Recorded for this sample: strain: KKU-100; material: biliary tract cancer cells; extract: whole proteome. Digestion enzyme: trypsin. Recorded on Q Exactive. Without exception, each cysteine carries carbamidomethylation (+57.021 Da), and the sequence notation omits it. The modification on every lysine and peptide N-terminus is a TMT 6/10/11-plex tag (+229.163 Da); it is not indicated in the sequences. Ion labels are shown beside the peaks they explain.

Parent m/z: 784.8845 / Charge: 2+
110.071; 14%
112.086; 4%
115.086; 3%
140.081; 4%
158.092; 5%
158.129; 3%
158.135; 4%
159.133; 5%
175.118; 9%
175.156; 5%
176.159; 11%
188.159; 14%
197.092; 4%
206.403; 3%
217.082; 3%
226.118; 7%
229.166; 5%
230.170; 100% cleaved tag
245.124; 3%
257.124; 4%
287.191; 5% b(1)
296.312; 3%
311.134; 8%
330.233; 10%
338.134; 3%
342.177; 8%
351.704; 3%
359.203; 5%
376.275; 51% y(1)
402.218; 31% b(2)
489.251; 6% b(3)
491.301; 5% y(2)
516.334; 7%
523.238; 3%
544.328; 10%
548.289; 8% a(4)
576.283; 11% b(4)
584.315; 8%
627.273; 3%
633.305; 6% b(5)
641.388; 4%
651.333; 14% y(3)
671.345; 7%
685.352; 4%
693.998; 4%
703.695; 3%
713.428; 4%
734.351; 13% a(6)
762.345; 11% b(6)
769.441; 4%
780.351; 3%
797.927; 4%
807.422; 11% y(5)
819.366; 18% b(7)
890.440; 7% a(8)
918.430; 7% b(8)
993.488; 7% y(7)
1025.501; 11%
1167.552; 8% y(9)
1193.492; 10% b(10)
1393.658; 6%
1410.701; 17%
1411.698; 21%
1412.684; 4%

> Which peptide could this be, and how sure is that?
GDSSGEGVCDK
Conf.: secure, 99%

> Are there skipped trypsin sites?
None.